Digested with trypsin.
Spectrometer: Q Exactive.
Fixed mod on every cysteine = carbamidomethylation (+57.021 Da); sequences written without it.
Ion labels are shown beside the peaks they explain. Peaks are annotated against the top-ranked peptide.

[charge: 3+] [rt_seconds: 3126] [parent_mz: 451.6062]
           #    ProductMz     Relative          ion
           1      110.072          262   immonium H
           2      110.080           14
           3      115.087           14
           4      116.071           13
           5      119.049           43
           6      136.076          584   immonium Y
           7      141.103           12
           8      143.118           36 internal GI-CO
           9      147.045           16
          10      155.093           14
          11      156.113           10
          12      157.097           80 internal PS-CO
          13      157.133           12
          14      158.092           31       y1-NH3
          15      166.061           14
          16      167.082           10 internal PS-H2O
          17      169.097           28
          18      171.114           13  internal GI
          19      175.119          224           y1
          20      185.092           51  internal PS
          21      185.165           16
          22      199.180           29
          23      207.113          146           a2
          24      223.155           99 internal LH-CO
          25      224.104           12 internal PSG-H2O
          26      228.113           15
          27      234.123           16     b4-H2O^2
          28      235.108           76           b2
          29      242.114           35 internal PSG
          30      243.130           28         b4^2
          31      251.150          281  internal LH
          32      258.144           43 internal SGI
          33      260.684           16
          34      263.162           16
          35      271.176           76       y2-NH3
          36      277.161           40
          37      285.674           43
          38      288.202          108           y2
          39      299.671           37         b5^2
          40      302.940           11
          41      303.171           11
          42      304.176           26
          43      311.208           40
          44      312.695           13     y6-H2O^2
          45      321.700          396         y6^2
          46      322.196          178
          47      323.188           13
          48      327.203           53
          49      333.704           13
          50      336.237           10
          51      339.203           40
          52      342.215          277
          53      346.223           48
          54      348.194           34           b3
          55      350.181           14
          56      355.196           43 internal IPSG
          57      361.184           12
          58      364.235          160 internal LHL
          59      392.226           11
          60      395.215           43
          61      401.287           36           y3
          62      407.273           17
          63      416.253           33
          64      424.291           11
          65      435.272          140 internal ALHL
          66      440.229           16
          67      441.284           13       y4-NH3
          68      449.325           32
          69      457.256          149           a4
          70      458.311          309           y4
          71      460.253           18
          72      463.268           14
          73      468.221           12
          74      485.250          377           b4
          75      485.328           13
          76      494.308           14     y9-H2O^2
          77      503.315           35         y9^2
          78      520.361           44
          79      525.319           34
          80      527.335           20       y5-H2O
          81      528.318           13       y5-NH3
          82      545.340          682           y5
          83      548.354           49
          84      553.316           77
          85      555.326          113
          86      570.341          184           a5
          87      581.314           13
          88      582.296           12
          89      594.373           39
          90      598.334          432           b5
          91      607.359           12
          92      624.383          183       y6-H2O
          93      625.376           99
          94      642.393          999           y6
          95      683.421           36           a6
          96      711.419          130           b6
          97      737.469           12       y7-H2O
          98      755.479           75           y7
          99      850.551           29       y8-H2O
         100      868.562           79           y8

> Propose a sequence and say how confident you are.
1. YALHLIPSGILR	very high

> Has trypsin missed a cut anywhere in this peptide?
The peptide contains none.